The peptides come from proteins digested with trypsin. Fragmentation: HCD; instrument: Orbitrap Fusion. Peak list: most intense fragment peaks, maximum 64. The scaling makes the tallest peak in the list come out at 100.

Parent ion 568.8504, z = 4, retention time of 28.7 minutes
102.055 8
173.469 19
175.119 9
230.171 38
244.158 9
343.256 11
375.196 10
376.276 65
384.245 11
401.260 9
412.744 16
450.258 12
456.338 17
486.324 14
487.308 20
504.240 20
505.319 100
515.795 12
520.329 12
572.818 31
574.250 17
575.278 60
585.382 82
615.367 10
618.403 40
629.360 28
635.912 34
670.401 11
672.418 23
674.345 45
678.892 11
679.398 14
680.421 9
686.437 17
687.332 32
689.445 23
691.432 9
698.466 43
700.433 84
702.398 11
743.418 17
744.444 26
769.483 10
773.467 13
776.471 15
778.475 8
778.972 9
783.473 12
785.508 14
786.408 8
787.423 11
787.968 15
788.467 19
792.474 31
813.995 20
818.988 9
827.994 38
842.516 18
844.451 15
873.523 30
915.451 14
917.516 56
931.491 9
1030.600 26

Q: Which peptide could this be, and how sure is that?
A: [TMT6plex]-LLELSGAK[TMT6plex]EPSALEK[TMT6plex] (confidence 0.99)

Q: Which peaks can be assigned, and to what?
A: 102.055 Imm-E, 230.171 cleaved tag, 244.158 y2-H2O 2+, 343.256 b1, 376.276 y1, 456.338 b2, 486.324 int GAK[TMT6plex], 487.308 y2-H2O, 505.319 y2, 585.382 b3, 615.367 int GAK[TMT6plex]E, 618.403 y3, 635.912 b8 2+, 672.418 y4-NH3, 680.421 y8 2+, 689.445 y4, 691.432 b9-H2O 2+, 698.466 b4, 700.433 b9 2+, 744.444 y10 2+, 776.471 y5, 783.473 b11-H2O 2+, 785.508 b5, 787.968 y11 2+, 788.467 y11 2+ isotope, 792.474 b11 2+, 818.988 b12-H2O 2+, 827.994 b12 2+, 842.516 b6, 873.523 y6

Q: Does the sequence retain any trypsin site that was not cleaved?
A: Number missed: 1, directly after K8.

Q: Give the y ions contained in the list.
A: y1, y2, y3, y4, y5, y6, y8, y10 and y11.

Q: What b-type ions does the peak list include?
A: b1, b2, b3, b4, b5, b6, b8, b9, b11 and b12.

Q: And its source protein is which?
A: Uncharacterized protein (CHLRE_13g562850v5, A8HR79), residues 185 to 199.